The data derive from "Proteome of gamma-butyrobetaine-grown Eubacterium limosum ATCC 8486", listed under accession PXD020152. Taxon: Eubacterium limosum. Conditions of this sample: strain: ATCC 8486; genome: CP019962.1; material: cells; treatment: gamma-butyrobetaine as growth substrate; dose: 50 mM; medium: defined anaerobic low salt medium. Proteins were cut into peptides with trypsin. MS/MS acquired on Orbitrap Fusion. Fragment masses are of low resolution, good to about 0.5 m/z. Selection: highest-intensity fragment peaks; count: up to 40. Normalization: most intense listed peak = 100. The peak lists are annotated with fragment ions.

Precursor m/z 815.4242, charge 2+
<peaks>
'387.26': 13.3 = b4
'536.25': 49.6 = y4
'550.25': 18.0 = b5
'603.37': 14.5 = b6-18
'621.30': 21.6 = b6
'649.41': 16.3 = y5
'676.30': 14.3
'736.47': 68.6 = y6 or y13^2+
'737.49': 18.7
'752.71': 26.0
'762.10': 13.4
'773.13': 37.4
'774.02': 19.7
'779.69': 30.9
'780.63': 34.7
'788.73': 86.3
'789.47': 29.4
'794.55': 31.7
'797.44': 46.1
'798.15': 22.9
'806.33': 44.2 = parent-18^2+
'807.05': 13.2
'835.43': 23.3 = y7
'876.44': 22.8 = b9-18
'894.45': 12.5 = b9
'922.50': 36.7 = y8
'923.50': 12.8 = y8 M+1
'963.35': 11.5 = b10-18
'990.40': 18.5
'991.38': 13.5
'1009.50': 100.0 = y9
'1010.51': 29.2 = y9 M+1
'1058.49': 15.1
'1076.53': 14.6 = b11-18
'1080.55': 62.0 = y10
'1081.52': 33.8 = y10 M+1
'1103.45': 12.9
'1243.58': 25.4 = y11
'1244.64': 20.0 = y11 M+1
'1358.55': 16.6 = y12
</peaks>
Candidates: {"TGLDYASSVSIFIEK": "confident"}
Calculated mass: 1628.8298 Da
Mass error: +2.5 ppm
Share of listed intensity explained: 58%
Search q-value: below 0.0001